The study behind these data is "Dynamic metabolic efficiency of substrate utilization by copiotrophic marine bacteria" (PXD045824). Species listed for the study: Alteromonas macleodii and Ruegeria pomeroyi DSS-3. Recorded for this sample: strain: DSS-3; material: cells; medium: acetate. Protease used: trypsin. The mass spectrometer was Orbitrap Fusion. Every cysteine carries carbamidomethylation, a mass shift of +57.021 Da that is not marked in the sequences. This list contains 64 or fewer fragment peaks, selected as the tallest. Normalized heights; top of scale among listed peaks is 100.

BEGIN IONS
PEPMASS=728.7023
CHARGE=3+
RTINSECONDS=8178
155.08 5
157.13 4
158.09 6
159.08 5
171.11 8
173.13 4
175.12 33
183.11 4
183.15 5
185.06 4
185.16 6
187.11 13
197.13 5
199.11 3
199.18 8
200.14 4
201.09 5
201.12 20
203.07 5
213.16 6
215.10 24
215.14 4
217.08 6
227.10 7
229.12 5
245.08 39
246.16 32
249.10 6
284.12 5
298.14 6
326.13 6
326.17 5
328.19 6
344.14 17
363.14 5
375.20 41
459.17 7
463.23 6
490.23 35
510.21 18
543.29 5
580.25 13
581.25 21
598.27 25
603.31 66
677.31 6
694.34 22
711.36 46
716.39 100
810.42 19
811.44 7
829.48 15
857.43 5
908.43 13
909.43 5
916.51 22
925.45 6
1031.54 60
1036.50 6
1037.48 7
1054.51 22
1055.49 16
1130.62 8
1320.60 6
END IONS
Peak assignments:
716.39 y6+
603.31 y5+
1031.54 y9+
711.36 b6+
375.20 y3+
245.08 internal DE
490.23 y4+
175.12 y1+
246.16 y2+
598.27 b5+
215.10 internal VD
916.51 y8+
1054.51 b9+
694.34 b6-NH3+
581.25 b5-NH3+
201.12 internal SI
810.42 b7+
510.21 b4-NH3+
344.14 internal VDE
829.48 y7+
908.43 b8-NH3+
580.25 b5-H2O+
187.11 internal VD-CO
1130.62 y10+
1037.48 b9-NH3+
459.17 internal DEVD
249.10 b2-NH3+
925.45 b8+
217.08 internal DE-CO
328.19 internal IVD
213.16 internal IV
185.16 internal IV-CO
326.13 internal VDE-H2O
158.09 y1-NH3+
463.23 b8++
201.09 internal EA
229.12 internal EV
363.14 b3-NH3+
203.07 internal DS
185.06 internal DS-H2O
183.11 internal SI-H2O
173.13 internal SI-CO
Candidate: QHNFAIVDEVDSILIDEAR (0.99)
Modifications: none
Monoisotopic mass: 2183.0859 Da
Error: -0.4 ppm
Matched intensity: 86%
Organism: Ruegeria pomeroyi
Measured neutral mass: 2183.085 Da